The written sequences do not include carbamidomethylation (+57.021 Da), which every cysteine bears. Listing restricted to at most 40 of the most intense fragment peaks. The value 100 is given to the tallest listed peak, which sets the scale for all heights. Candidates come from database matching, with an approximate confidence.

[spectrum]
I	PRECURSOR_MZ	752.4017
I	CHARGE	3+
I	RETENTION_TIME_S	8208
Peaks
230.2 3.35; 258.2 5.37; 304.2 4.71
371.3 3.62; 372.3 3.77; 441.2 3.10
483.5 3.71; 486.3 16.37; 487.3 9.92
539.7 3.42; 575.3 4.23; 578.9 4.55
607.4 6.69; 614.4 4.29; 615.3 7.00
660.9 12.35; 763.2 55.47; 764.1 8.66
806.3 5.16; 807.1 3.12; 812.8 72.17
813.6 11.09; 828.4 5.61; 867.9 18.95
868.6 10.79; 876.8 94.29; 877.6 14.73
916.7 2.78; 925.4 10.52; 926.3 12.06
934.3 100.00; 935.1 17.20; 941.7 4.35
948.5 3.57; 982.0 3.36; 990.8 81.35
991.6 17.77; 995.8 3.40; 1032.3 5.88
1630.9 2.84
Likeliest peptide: QFLDQVDLFAIGVSDYLRR
Estimated confidence: secure
Alternatives: nothing close
PTMs: none
Elemental formula: C103H159N27O30
Theoretical neutral mass: 2254.1746 Da
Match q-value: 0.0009
From protein: Uncharacterized protein (Bd2680, Q6MJT8)
Position in protein: 400-418
Organism: Bdellovibrio bacteriovorus
Observed mass: 2254.183 Da
Interpreted peaks: 607.4 is y4; 304.2 is y4(2+); 483.5 is y8(2+); 539.7 is y9(2+); 575.3 is y10(2+); 763.2 is y13(2+); 812.8 is y14(2+); 876.8 is y15(2+); 934.3 is y16(2+); 990.8 is y17(2+); 660.9 is y17(3+); 948.5 is y8-NH3; 258.2 is b2-H2O; 371.3 is b3-H2O; 372.3 is b3-NH3; 486.3 is b4-H2O; 614.4 is b5-H2O; 615.3 is b5-NH3; 828.4 is b7-H2O; 941.7 is b8-H2O; 1630.9 is b15-H2O; 867.9 is y15-H2O(2+) or y15-NH3(2+); 925.4 is y16-H2O(2+) or y16-NH3(2+)

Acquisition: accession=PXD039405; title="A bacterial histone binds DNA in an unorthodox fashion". Sample details: organism: Bdellovibrio bacteriovorus; material: cells; extract: sucrose gradient top fraction (soluble cytosolic proteins); method: LTQ Orbitrap Velos, CID, 120 min stepped gradient. Proteolysis was carried out with trypsin. Fragmentation | CID. Fragment m/z values are accurate only to about 0.5.